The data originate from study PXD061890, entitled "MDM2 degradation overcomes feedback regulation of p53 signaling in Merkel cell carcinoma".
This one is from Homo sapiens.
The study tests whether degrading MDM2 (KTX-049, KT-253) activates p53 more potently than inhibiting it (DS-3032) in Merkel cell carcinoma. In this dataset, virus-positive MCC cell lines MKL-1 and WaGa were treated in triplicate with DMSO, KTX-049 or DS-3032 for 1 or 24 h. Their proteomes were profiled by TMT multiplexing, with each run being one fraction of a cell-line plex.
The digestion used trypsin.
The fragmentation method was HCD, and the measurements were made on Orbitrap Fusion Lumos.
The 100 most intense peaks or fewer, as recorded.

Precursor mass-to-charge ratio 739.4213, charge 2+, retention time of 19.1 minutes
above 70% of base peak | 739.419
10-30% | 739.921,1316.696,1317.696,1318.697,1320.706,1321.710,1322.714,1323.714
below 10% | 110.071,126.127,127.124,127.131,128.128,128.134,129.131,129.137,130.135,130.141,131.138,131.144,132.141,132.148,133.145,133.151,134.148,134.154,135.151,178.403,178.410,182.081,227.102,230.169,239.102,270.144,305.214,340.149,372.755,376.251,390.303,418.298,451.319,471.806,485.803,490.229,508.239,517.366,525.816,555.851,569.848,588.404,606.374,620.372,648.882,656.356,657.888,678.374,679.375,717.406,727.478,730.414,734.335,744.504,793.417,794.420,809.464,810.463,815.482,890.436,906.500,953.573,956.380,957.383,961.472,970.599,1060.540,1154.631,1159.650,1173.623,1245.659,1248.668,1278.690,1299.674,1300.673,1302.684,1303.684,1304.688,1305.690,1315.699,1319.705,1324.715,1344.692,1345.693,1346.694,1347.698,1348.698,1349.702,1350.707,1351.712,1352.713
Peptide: (+304.21)-LVARPEPATGY
How sure: almost certain, 99%
Calculated mass: 1476.8261 Da
Precursor error: +1.3 ppm
Source protein: Fascin (FSCN1, Q16658)
Position in protein: 202-212
Order not fixed by the main ion series: P5-E6, P7-A8
Matched peaks:
- reporter ion, 126.127
- reporter ion, 127.124
- reporter ion, 127.131
- reporter ion, 128.128
- reporter ion, 128.134
- reporter ion, 129.131
- reporter ion, 129.137
- reporter ion, 130.135
- reporter ion, 130.141
- reporter ion, 131.138
- reporter ion, 131.144
- reporter ion, 132.141
- reporter ion, 132.148
- reporter ion, 133.145
- reporter ion, 133.151
- reporter ion, 134.148
- reporter ion, 134.154
- reporter ion, 135.151
- y1, 182.081
- y2, 239.102
- internal PAT, 270.144
- cleaved tag, 305.214
- y3, 340.149
- a1, 390.303
- b1, 418.298
- b6++, 485.803
- y5-H2O, 490.229
- y5, 508.239
- b2, 517.366
- b7-NH3++, 525.816
- b8++, 569.848
- b3, 588.404
- b9++, 620.372
- b10++, 648.882
- b4-NH3, 727.478
- precursor-H2O++, 730.414
- y7, 734.335
- precursor++, 739.419
- precursor++ isotope, 739.921
- b4, 744.504
- y8, 890.436
- b6-NH3, 953.573
- y9, 961.472
- b6, 970.599
- y10, 1060.540